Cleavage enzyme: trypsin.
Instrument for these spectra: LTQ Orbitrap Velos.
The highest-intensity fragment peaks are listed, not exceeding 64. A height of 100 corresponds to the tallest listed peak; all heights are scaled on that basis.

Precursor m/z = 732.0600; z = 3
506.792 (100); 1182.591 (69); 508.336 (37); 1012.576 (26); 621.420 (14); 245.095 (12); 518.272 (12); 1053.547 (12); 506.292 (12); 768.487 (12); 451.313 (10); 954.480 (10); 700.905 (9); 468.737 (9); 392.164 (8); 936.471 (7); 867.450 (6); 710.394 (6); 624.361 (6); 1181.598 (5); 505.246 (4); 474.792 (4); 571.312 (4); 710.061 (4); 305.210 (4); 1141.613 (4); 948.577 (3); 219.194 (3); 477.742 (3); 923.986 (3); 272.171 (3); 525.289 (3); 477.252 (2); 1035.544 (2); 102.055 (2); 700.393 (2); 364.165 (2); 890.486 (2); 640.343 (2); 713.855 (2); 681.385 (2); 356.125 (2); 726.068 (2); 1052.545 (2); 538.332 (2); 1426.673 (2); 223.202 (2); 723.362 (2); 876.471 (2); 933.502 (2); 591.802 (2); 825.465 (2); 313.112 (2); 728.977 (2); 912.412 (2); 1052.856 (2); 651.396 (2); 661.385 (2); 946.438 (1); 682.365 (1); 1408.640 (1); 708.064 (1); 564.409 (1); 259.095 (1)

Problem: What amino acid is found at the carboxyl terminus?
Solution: Lysine [K].

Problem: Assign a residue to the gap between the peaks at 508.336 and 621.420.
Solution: Observed 113.084, residue mass 113.084, matched to leucine or isoleucine (L/I).

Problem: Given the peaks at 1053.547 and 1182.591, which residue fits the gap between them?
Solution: The gap is 129.044, which matches glutamate (E), residue mass 129.043.

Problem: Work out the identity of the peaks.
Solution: 451.31 y(1), 508.34 y(2), 621.42 y(3), 768.49 y(4), 1012.58 y(6), 506.79 y(6)(2+), 1141.61 y(7), 571.31 y(7)(2+), 525.29 b(2), 624.36 b(3), 681.39 b(4), 867.45 b(6), 954.48 b(7), 1053.55 b(8), 1182.59 b(9), 1426.67 b(11), 948.58 y(6)-CH4SO, 474.79 y(6)-CH4SO(2+), 936.47 b(7)-H2O, 1035.54 b(8)-H2O, 245.10 internal PM[+15.9949], 392.16 internal PM[+15.9949]F, 505.25 internal PM[+15.9949]FI, 102.06 imm E, 305.21 tag ion

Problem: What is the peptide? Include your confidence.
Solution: [+304.2054]-GYVGGESVEPM[+15.9949]FIGK[+304.2054]
Chance of being right: 99%

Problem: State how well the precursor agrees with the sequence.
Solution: The mass error is -0.9 ppm, as the calculated m/z is 732.0606.